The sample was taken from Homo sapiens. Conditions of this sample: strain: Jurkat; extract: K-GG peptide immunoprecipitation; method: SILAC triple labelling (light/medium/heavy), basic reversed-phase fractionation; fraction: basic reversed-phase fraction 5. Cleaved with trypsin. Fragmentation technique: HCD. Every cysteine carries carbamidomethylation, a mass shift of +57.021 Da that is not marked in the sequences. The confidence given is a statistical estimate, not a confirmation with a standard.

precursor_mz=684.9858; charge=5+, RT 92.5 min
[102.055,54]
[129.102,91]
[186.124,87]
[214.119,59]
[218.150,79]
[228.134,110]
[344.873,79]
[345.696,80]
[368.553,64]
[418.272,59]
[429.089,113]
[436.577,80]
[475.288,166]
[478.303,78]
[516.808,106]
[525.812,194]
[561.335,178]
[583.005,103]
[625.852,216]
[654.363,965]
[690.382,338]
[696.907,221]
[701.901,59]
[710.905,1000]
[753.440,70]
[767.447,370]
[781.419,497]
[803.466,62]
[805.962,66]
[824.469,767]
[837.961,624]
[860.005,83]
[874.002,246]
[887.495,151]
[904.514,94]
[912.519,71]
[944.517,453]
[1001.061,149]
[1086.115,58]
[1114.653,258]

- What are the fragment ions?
  710.905 -> b14++ | 654.363 -> b13++ | 824.469 -> b16++ | 837.961 -> y15++ | 781.419 -> y14++ | 944.517 -> y17++ | 767.447 -> b15++ | 690.382 -> y6+ | 1114.653 -> y10+ | 874.002 -> b17++ | 625.852 -> b12++ | 525.812 -> b10++ | 561.335 -> b11++ | 475.288 -> b9++ | 887.495 -> y16++ | 1001.061 -> y18++ | 228.134 -> int. LN | 516.808 -> b10-H2O++ | 583.005 -> b17+++ | 904.514 -> y8+ | 129.102 -> y1-H2O+ | 186.124 -> int. NV-CO | 436.577 -> b13+++ | 345.696 -> y6++ | 218.150 -> y2+ | 478.303 -> y4+ | 912.519 -> y17-CH4SO++ | 805.962 -> y15-CH4SO++ | 803.466 -> y7+ | 701.901 -> b14-H2O++ | 418.272 -> b8++ | 214.119 -> int. NV | 1086.115 -> y20++ | 102.055 -> imm. E

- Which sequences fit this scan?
  RRGIALPANTAEGLLNVIGM(+15.99)DKPLTLPDFLAK, 0.99